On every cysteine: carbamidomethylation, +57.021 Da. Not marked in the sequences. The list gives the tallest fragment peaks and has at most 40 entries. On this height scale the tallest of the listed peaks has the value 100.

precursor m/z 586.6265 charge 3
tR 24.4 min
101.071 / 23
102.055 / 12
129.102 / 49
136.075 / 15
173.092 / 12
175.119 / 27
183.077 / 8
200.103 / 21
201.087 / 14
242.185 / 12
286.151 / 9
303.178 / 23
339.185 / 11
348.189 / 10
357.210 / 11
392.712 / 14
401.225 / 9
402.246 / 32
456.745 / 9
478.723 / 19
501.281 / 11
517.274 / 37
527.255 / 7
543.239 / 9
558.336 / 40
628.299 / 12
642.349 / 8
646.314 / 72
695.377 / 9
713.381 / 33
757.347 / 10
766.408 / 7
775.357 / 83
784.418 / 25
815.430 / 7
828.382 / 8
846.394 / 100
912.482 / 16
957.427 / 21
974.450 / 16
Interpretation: LKDPSTAAQAEEDVQR (very strong, 98%)
Modified residues: none; Formula: C72H120N22O29; Error: -0.8 ppm; Share of listed intensity explained: 82%; Bond coverage: 12 of 15; Protein: Lysine decarboxylase domain-containing protein (BN1205_060750, B9Q6L3); Position in protein: 118-133; Taxon: Toxoplasma gondii; Precursor neutral mass: 1756.858 Da
Marked peaks: 101.071: immonium Q, 102.055: immonium E, 173.092: int(TA), 175.119: y1+, 183.077: int(AE-H2O), 200.103: int(AQ), 201.087: int(AE), 242.185: b2+, 286.151: y2-NH3+, 303.178: y2+, 348.189: b7-H2O++, 357.210: b3+, 392.712: b8++, 402.246: y3+, 456.745: b9++, 478.723: y8-H2O++, 517.274: y4+, 628.299: y5-H2O+, 642.349: b6+, 646.314: y5+, 695.377: b7-H2O+, 713.381: b7+, 757.347: y6-H2O+, 766.408: b8-H2O+, 775.357: y6+, 784.418: b8+, 828.382: y7-H2O+, 846.394: y7+, 912.482: b9+, 957.427: y8-NH3+, 974.450: y8+

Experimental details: Sample origin: Toxoplasma gondii RH. Sample conditions: strain: RH Δku80 TATi; material: tachyzoites; treatment: biotin; dose: 150 µM; time: 24 h; medium: ED1 medium in human foreskin fibroblasts; extract: streptavidin pulldown. Digest: trypsin. Data acquired on Q Exactive.